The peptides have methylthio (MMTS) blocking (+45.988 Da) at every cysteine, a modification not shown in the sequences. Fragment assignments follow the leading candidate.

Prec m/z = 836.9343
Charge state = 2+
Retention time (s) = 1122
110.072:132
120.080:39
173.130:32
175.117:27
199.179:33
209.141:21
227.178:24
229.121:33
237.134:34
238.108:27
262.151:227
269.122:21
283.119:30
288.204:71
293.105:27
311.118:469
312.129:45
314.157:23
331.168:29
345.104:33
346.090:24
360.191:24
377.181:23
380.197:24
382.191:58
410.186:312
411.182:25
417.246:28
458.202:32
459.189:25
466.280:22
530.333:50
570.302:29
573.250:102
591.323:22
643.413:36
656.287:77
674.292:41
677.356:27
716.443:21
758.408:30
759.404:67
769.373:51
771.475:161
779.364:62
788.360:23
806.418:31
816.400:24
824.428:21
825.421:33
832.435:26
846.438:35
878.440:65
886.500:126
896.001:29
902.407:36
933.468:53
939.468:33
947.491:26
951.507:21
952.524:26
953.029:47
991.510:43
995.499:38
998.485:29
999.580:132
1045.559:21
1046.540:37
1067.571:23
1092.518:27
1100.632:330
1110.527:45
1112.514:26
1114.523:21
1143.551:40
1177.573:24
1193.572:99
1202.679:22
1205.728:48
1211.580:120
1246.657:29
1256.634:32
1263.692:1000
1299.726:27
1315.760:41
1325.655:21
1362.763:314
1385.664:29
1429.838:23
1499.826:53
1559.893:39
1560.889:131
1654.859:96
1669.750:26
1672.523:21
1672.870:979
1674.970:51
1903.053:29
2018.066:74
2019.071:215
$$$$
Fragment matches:
- 110.072: imm H
- 175.117: y1+
- 199.179: int. IL-CO
- 209.141: int. HV-CO
- 227.178: int. IL
- 237.134: int. HV
- 283.119: a2+
- 288.204: y2+
- 293.105: b2-H2O+
- 311.118: b2+
- 382.191: a3+
- 410.186: b3+
- 417.246: y3+
- 530.333: y4+
- 573.250: b4+
- 643.413: y5+
- 656.287: b5-H2O+
- 674.292: b5+
- 769.373: b6-H2O+
- 771.475: y6+
- 886.500: y7+
- 902.407: b7+
- 999.580: y8+
- 1100.632: y9+
- 1143.551: b9+
- 1246.657: y10-NH3+
- 1256.634: b10+
- 1263.692: y10+
- 1362.763: y11+
- 1385.664: b11+
- 1499.826: y12+
- 1672.870: p+
Best hit: [+42.0106]-MHVYTIDQILELR
Reliability: 90%
Lower-ranked matches: none
PTMs: acetylation on the N-terminus; Precursor error: -6.8 ppm; Species: Trypanosoma brucei; Measured neutral mass: 1671.854 Da

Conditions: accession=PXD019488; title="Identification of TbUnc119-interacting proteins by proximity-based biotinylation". Taxon: Trypanosoma brucei. Conditions of this sample: strain: procyclic form; material: cells; genotype: N-terminal BioID2 fusion of TbUnc119 (3HA-BioID2-TbUnc119), cumate-inducible; treatment: proximity biotinylation bait: TbUnc119; extract: streptavidin affinity-purified biotinylated proteins, on-bead trypsin digest. The enzyme used for digestion was trypsin. The peptides were measured on TripleTOF 5600.